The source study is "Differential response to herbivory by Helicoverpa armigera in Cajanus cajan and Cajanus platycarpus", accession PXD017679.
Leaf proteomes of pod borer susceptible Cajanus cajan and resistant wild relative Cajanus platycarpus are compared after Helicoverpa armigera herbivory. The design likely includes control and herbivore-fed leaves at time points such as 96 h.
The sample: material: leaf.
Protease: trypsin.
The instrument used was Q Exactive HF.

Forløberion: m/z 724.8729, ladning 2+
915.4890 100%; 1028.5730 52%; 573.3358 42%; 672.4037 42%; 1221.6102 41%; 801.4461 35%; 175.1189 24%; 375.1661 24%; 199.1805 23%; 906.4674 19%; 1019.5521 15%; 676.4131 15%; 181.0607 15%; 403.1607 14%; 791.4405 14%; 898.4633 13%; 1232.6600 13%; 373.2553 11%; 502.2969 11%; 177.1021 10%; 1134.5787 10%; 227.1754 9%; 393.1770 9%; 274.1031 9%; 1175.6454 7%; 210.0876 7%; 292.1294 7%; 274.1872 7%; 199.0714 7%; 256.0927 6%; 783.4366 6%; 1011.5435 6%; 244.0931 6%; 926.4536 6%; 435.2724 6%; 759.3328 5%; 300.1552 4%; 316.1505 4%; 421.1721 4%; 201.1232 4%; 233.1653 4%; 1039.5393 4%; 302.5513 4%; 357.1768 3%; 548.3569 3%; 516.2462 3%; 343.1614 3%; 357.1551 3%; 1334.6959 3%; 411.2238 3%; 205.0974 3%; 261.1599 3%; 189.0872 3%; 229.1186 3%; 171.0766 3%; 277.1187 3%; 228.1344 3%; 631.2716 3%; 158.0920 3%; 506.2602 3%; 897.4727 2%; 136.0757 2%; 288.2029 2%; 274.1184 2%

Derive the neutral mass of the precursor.
The value is 1447.731 Da, the product of (m/z − 1.00728) and 2.

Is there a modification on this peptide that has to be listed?
None to report.

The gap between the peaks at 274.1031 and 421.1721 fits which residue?
They sit 147.0690 apart, and that matches phenylalanine (F) (residue mass 147.0684).

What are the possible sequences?
  ESGFLNEVAEVVR (almost certain, 99%)

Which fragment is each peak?
175.1189 y1, 274.1872 y2, 373.2553 y3, 502.2969 y4, 573.3358 y5, 672.4037 y6, 801.4461 y7, 915.4890 y8, 1028.5730 y9, 1175.6454 y10, 1232.6600 y11, 274.1031 b3, 421.1721 b4, 158.0920 y1-NH3, 783.4366 y7-H2O, 897.4727 y8-H2O, 898.4633 y8-NH3, 1011.5435 y9-NH3, 199.0714 b2-H2O, 256.0927 b3-H2O, 403.1607 b4-H2O, 516.2462 b5-H2O, 631.2716 b6-NH3, 759.3328 b7-H2O, 189.0872 a2, 393.1770 a4, 177.1021 int. GF-CO, 201.1232 int. EV-CO, 205.0974 int. GF, 228.1344 int. LN, 229.1186 int. EV, 233.1653 int. FL-CO, 244.0931 int. NE, 261.1599 int. FL, 274.1184 int. SGF-H2O, 292.1294 int. SGF, 300.1552 int. EVA, 343.1614 int. NEV, 357.1768 int. LNE

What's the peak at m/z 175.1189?
The ion observed at m/z 175.1189 is y1. It represents the last residue (R), charge 1+.

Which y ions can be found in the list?
y1, y2, y3, y4, y5, y6, y7, y8, y9, y10 and y11.

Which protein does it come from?
Glutamate--cysteine ligase (KK1_011877, A0A151TF55), residues 462 to 474.